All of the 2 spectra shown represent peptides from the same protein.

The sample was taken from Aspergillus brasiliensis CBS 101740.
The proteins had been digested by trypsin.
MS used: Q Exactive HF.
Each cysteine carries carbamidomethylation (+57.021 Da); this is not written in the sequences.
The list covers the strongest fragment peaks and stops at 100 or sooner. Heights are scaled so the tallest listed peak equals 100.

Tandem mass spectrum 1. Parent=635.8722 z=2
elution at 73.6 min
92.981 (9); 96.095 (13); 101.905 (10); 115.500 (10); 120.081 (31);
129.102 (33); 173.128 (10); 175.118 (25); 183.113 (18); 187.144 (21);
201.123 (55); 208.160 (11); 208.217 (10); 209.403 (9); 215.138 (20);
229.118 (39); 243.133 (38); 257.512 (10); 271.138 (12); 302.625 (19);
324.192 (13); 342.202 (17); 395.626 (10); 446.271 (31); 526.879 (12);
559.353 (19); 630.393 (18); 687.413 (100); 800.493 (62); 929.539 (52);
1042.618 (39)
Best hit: EVLELGALASIR
Probability correct: 99%
Explained peaks:
175.12	y1
201.12	a2
215.14	internal LE-CO
229.12	b2
243.13	internal LE
324.19	b3-H2O
342.20	b3
446.27	y4
559.35	y5
630.39	y6
687.41	y7
800.49	y8
929.54	y9
1042.62	y10

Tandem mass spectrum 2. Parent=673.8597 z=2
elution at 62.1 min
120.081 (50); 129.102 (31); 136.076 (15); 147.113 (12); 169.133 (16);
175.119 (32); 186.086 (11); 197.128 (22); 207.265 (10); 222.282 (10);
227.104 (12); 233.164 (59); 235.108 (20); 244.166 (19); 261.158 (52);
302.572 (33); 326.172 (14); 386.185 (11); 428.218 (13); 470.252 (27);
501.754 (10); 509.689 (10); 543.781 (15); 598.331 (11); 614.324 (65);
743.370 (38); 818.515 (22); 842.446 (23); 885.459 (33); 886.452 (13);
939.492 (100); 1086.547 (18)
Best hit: IFFPVEPEAAAR
Probability correct: 99%
Explained peaks:
120.08	immonium F
169.13	internal PV-CO
175.12	y1
197.13	internal PV
227.10	internal EP
233.16	a2
261.16	b2
326.17	internal PVE
470.25	y9^2
543.78	y10^2
614.32	y6
743.37	y7
842.45	y8
939.49	y9
1086.55	y10

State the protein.
PCI domain-containing protein (ASPBRDRAFT_43474, A0A1L9UKM1).

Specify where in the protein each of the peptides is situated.
EVLELGALASIR (57-68), IFFPVEPEAAAR (240-251).

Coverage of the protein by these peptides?
The coverage comes to 24 of 278 residues, or 9%.